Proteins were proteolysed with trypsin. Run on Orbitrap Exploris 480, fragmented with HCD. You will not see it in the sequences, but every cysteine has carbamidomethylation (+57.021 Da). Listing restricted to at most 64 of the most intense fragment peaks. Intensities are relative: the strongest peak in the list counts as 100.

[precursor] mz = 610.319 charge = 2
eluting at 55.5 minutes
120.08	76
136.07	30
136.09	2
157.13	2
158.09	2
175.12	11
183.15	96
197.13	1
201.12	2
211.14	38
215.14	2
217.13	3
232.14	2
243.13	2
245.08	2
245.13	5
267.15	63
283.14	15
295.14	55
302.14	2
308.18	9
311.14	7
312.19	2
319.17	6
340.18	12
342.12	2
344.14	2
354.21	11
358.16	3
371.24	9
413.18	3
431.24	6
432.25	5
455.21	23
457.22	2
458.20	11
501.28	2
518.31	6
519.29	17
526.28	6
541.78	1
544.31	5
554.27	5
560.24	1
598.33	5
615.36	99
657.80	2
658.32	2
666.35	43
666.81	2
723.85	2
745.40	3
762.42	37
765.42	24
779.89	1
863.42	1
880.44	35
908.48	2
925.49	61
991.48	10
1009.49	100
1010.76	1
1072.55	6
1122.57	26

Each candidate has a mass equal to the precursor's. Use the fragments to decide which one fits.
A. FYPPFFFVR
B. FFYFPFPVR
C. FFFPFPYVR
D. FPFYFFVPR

Candidate B. Matches among the b and y ions: 3 for A, 10 for B, 4 for C and 5 for D.

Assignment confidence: 0.99
Peaks accounted for: 615.36 y5, 120.08 imm(F), 267.15 a2, 925.49 y7, 295.14 b2, 762.42 y6, 136.07 imm(Y), 283.14 internal-FY-CO, 458.20 b3, 175.12 y1, 354.21 y3-NH3, 371.24 y3, 308.18 y5^2, 311.14 internal-FY, 1072.55 y8, 518.31 y4, 245.13 internal-FP, 598.33 y5-NH3, 217.13 internal-FP-CO, 745.40 y6-NH3, 501.28 y4-NH3, 158.09 y1-NH3, 197.13 internal-PV